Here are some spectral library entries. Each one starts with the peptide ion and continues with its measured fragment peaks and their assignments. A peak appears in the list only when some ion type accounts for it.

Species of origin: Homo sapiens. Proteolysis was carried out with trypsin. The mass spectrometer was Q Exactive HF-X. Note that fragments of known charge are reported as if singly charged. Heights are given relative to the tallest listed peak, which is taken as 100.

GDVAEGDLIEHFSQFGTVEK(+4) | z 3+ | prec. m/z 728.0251
201.0873 14 int AE
227.1753 25 int LI
229.1197 4 int DL
244.1301 8 a(3)
262.1694 14 y(2)-H2O
267.1096 5 int EH
272.1241 53 b(3)
280.1794 19 y(2)
284.0893 5 int EGD-H2O
286.1402 11 int DVA
302.0994 12 int EGD
315.1673 5 a(4)
343.1615 11 b(4)
373.1355 14 int AEGD
379.2495 8 y(3)
387.1897 5 int GTVE
415.1824 9 int DVAE
444.2100 4 a(5)
472.2039 4 b(5)
537.3209 8 y(5)
684.3884 14 y(6)
713.3709 10 y(12)++
827.4246 6 y(14)++
899.4815 36 y(8)
1005.5196 4 y(18)++
1046.5461 43 y(9)
1183.6094 63 y(10)
1294.6372 6 y(11)-H2O
1312.6442 68 y(11)
1425.7367 10 y(12)
1538.8149 25 y(13)
1710.8640 87 y(15)
1821.8979 36 y(16)-H2O
1839.9099 64 y(16)
1892.9338 11 y(17)-H2O
1910.9401 100 y(17)
Confidence: 99%

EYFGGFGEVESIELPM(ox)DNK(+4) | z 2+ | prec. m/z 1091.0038
262.1194 8 int FGG
265.1195 22 a(2)
265.1804 10 y(2)
293.1130 13 b(2)
360.1230 6 int PM(ox)D
380.2035 7 y(3)
536.2158 12 b(5)-H2O
560.2998 29 y(5)-CH4SO
606.2811 8 y(5)-H2O
624.2992 100 y(5)
673.3857 7 y(6)-CH4SO
737.3806 22 y(6)
866.4161 12 y(7)
1066.5424 15 y(9)
1195.5825 15 y(10)
1294.6726 10 y(11)
1480.6981 12 y(13)
Confidence: 98%